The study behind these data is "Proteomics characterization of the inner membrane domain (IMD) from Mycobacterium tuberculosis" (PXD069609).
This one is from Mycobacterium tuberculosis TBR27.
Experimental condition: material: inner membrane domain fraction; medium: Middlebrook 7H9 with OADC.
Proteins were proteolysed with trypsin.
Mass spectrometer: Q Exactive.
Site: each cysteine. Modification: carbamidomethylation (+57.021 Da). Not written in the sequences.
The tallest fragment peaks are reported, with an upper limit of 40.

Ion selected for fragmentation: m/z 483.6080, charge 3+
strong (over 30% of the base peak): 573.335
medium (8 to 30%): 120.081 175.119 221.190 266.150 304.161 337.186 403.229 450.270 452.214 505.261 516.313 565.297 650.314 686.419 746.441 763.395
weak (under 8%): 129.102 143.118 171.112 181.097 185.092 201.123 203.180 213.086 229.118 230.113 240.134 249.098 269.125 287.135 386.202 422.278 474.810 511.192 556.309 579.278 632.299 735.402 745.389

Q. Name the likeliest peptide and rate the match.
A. DPTPPAALLGLVER
Chance of being right: 0.99

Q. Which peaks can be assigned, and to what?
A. int. LG-CO 143.118, int. LG 171.112, y1 175.119, a2 185.092, int. VE-CO 201.123, b2 213.086, int. VE 229.118, int. PAA 240.134, int. PPA 266.150, y2-NH3 287.135, y2 304.161, int. PPAA 337.186, y3-NH3 386.202, y3 403.229, int. PPAAL 450.270, y4 516.313, y5-NH3 556.309, y5 573.335, b6 579.278, b7-H2O 632.299, b7 650.314, y6 686.419, a8 735.402, b8-H2O 745.389, b8 763.395

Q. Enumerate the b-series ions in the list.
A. b2, b6, b7 and b8.

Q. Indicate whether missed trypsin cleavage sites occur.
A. Missed sites: 0.